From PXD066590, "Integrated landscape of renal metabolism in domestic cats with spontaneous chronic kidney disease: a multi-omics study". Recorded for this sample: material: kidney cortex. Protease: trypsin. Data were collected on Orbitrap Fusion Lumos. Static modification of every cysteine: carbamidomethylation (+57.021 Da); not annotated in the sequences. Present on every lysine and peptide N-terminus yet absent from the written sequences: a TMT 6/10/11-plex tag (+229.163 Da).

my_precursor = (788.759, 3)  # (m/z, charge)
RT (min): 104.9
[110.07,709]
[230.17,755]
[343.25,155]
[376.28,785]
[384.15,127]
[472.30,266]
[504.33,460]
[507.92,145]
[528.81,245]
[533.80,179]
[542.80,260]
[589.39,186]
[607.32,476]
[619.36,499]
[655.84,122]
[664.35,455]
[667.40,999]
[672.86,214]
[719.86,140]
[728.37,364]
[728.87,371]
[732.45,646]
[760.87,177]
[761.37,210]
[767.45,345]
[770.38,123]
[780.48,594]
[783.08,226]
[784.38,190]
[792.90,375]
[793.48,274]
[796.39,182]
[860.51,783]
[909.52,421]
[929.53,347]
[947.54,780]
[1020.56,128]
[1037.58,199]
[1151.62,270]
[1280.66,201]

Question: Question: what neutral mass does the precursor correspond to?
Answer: M = (m/z − 1.00728) × 3 = 2363.255 Da.

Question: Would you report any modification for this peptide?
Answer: No.

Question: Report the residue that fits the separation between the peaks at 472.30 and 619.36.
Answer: The residue matching the gap of 147.06 is phenylalanine (F), residue mass 147.07.

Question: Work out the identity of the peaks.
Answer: 110.07 immonium H; 230.17 whole tag; 343.25 b1; 376.28 y1; 472.30 b2; 504.33 y2; 533.80 b7-H2O++; 542.80 b7++; 607.32 b8++; 619.36 b3; 655.84 b9-NH3++; 664.35 b9++; 667.40 y3; 719.86 b10-NH3++; 728.37 b10++; 728.87 b10++ M+1; 732.45 b4; 780.48 y4; 783.08 p-NH3+++; 784.38 b11-NH3++; 792.90 b11++; 860.51 b5; 909.52 y5; 929.53 b6-H2O; 947.54 b6; 1020.56 y6-NH3; 1037.58 y6; 1151.62 y7; 1280.66 y8

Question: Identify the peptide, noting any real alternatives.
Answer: IEFLQSHENQEIYQK (high)

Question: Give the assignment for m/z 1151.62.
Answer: It is y7 at m/z 1151.62: the last 7 residues (NQEIYQK), charge 1+.

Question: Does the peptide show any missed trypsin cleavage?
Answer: None were missed.

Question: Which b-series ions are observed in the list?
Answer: b1, b2, b3, b4, b5, b6, b7, b8, b9, b10 and b11.

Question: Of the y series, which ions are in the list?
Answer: y1, y2, y3, y4, y5, y6, y7 and y8.